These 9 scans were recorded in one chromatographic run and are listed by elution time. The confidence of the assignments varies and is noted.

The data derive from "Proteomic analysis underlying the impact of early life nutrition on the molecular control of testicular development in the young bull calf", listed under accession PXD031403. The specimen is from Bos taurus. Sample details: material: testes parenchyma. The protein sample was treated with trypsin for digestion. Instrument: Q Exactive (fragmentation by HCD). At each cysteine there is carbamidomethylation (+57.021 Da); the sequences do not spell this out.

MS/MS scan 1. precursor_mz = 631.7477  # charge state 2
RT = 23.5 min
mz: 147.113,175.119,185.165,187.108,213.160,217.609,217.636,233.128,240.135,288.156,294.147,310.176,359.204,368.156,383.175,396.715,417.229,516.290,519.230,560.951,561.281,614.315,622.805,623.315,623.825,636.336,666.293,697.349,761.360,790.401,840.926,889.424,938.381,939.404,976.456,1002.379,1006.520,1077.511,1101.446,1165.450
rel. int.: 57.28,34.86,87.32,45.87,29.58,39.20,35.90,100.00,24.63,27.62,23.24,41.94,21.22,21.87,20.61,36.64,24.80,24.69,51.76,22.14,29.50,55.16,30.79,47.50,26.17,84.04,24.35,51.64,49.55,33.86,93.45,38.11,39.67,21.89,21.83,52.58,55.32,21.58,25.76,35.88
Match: PYDDDAEYM(+15.99)K
Estimated confidence: favoured, 65%
Other possibilities: none close
Assignments:
y1 147.113
y2 294.147
y8 1002.379
y9 1165.450
a2 233.128

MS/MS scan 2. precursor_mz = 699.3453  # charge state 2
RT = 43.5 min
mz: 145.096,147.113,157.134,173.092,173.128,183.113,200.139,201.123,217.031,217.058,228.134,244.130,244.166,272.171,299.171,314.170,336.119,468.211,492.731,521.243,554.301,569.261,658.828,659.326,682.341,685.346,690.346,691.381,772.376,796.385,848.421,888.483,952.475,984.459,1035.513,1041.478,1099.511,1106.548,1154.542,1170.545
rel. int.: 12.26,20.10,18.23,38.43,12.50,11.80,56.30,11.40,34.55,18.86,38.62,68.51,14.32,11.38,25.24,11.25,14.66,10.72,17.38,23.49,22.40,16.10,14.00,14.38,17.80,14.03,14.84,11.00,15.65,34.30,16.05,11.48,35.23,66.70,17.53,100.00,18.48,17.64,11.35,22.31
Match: TAALGPDSMGGPAPR
Estimated confidence: secure, 99%
Other possibilities: none close
Assignments:
y2 272.171
y6 554.301
y7 685.346
y8 772.376
y10 984.459
y10++ 492.731
y11 1041.478
y11++ 521.243
b2 173.092
b3 244.130
a2 145.096
precursor-H2O++ 690.346

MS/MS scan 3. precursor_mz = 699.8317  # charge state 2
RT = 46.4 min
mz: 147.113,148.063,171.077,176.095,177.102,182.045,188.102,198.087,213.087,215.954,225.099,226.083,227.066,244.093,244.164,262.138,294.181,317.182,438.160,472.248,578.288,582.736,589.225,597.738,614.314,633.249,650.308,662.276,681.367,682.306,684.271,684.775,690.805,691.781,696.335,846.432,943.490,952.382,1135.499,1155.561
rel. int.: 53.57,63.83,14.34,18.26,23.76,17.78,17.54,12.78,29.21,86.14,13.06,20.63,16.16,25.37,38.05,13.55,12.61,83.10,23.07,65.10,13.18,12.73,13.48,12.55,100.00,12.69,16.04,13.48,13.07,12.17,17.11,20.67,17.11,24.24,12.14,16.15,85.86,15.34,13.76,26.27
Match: QDPDPPVWSETK
Estimated confidence: probable, 85%
Other possibilities: none close
Assignments:
y1 147.113
y5 650.308
y7 846.432
y8 943.490
y8++ 472.248
y10 1155.561
y10++ 578.288
b2 244.093
b2-H2O 226.083
b2-NH3 227.066
b4-H2O 438.160
b6-NH3 633.249
internal-PPV 294.181
internal-PPVWSE 696.335

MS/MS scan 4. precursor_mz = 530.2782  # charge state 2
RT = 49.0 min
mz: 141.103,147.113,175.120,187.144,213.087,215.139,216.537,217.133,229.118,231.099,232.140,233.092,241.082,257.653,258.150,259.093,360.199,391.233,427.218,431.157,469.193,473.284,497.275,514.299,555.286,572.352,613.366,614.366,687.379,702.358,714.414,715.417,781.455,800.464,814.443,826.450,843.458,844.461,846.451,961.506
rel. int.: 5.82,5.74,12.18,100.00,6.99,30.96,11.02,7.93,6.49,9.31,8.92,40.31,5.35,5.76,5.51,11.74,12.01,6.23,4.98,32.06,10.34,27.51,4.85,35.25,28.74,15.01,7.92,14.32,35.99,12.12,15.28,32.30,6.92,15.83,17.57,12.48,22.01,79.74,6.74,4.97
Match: EEIDVLQGR via the M+1 peak
Estimated confidence: secure, 99%
Other possibilities: none close
Assignments:
y1 175.120
y2 232.140
y3 360.199
y4 473.284
y5 572.352
y6 687.379
y7 800.464
b2 259.093
b2-H2O 241.082
b4-H2O 469.193
a2 231.099

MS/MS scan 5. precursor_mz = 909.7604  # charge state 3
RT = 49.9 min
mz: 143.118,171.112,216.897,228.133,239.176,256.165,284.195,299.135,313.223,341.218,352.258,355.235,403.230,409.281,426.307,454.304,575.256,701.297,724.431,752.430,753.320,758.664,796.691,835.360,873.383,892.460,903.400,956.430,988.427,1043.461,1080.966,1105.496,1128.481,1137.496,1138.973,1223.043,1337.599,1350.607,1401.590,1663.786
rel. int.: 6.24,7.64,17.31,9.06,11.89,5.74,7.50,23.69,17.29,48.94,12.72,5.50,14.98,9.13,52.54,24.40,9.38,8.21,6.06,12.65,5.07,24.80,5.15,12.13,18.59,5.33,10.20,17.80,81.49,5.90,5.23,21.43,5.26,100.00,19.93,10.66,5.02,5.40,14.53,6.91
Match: GLLGLP(+15.99)GQP(+15.99)GPP(+15.99)GHP(+15.99)GPP(+15.99)GEP(+15.99)GM(+15.99)DGAAGK
Estimated confidence: outside chance, 30%
Other possibilities: none close
Assignments:
y5 403.230
y9 835.360
y15 1401.590
y15++ 701.297
y19++ 903.400
y21++ 988.427
y23++ 1080.966
y24++ 1137.496
b2 171.112
b3 284.195
b4 341.218
b5 454.304
b8 752.430
b23++ 1105.496
y15-CH4SO 1337.599
y21-CH4SO++ 956.430
y22-H2O++ 1043.461
y24-H2O++ 1128.481
a2 143.118
a4 313.223
a5 426.307
a8 724.431
internal-P(+15.99)GQ 299.135
internal-P(+15.99)GPP(+15.99)GH 575.256

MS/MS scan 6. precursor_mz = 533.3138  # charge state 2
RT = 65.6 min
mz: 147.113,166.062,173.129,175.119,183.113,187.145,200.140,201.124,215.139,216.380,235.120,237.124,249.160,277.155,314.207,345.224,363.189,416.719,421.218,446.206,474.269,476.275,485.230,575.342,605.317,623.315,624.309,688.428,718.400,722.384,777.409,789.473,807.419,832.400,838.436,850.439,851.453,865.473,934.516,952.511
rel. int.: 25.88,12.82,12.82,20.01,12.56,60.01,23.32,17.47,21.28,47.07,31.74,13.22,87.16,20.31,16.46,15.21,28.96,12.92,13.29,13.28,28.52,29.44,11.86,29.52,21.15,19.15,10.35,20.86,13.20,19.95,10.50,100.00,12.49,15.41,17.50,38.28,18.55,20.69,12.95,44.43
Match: LYTLVITDK
Estimated confidence: secure, 99%
Other possibilities: none close
Assignments:
y1 147.113
y3 363.189
y4 476.275
y5 575.342
y6 688.428
y7 789.473
b2 277.155
a2 249.160
internal-TLV 314.207

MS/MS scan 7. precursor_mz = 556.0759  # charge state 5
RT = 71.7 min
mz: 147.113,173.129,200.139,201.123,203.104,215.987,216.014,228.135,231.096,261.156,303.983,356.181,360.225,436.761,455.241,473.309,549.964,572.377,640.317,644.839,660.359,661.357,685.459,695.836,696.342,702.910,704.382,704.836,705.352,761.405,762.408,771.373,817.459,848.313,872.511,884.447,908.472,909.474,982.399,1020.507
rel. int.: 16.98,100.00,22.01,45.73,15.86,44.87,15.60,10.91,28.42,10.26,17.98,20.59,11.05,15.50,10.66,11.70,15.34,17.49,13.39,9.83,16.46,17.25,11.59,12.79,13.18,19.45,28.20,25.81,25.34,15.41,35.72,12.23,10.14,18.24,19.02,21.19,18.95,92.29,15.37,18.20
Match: TEVVEHPEVFTVEEMM(+15.99)PHIQHLK via the M+1 peak
Estimated confidence: uncertain, 50%
Other possibilities: TEVVEHPEVFTVEEM(+15.99)MPHIQHLK via the M+1 peak [uncertain, 40%]
The doubt is over which residue is modified.
Assignments (top candidate):
y1 147.113
y7 872.511
y7++ 436.761
y10++ 640.317
y11++ 704.836
b2 231.096
b9 1020.507
y11-H2O++ 695.836
a2 203.104
y11-H2O++ 13C 696.342

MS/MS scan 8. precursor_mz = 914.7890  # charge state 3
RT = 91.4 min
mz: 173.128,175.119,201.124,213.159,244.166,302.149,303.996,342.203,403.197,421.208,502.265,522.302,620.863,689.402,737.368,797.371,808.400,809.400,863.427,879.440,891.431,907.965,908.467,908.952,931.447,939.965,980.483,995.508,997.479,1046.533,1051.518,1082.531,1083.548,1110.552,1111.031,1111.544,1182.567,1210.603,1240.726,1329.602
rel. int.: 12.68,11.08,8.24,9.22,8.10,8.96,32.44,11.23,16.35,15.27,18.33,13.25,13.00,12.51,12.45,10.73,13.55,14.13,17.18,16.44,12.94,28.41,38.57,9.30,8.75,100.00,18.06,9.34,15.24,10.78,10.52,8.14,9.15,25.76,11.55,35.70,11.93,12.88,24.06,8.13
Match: ATFTVNLDPGPLEQFPHSM(+15.99)EPQLR via the M+2 peak
Estimated confidence: favoured, 70%
Other possibilities: ATFTVNLDPGPLEQFPHSMEP(+15.99)QLR via the M+2 peak [outside chance, 10%]
The doubt is over which residue is modified.
Assignments (top candidate):
y1 175.119
y9 1110.552
y15++ 891.431
y16++ 939.965
y17++ 997.479
y19++ 1111.031
b4 421.208
y9-CH4SO 1046.533
y16-CH4SO++ 907.965
y16-NH3++ 931.447
b3-H2O 302.149
b4-H2O 403.197
b5-H2O 502.265
y16-CH4SO++ 13C 908.467

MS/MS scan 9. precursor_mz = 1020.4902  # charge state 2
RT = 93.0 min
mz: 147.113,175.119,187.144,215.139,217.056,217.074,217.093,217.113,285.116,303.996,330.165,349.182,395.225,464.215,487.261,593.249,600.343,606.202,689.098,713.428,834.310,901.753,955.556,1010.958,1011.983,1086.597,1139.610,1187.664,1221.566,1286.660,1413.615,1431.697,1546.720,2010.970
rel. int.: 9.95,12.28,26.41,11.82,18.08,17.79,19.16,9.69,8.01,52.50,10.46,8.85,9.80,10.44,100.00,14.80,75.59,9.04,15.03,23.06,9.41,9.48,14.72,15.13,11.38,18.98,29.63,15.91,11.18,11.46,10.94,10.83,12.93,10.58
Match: TLDYDDETMELILPSGAR via the M+1 peak
Estimated confidence: secure, 99%
Other possibilities: none close
Assignments:
y1 175.119
y5 487.261
y6 600.343
y7 713.428
y9 955.556
y10 1086.597
b2 215.139
b3 330.165
b7-H2O 834.310
a2 187.144